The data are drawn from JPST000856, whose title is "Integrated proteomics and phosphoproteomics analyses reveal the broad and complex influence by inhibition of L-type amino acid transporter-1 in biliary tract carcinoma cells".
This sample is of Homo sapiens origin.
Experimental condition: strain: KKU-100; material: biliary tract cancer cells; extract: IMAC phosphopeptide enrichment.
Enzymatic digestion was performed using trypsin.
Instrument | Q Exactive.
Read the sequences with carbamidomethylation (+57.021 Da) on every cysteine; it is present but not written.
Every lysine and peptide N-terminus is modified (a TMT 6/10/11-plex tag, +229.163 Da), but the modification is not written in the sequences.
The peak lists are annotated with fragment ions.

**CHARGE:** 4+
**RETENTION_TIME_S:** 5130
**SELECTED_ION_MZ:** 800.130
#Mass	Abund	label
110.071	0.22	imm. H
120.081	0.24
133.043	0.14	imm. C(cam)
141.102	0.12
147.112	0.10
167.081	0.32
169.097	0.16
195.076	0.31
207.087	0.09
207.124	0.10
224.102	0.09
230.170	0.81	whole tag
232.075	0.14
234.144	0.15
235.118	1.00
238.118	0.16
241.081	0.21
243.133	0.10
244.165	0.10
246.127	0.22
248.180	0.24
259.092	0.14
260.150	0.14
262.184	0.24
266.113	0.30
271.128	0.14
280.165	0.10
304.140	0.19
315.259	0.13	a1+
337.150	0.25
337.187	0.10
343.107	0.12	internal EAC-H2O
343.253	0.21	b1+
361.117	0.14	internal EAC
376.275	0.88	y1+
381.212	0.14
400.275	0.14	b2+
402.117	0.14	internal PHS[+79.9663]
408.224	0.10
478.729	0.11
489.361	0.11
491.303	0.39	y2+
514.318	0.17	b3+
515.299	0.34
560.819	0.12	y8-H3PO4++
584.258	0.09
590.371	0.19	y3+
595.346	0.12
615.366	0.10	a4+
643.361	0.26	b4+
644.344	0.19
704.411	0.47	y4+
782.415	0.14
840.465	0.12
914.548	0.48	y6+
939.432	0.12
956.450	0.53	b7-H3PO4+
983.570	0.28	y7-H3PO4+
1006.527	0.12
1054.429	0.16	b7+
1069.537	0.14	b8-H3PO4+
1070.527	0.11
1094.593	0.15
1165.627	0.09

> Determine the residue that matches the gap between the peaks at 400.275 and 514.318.
With a residue mass of 114.043, asparagine (N) matches the gap of 114.043.

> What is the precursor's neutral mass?
Subtract 1.00728 from the m/z and multiply the result by 4: 3196.491 Da.

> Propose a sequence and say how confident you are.
- IGNEES[+79.9663]DLEEACILPHS[+79.9663]PINVDK | high

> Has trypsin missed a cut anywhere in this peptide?
Missed cleavages: none.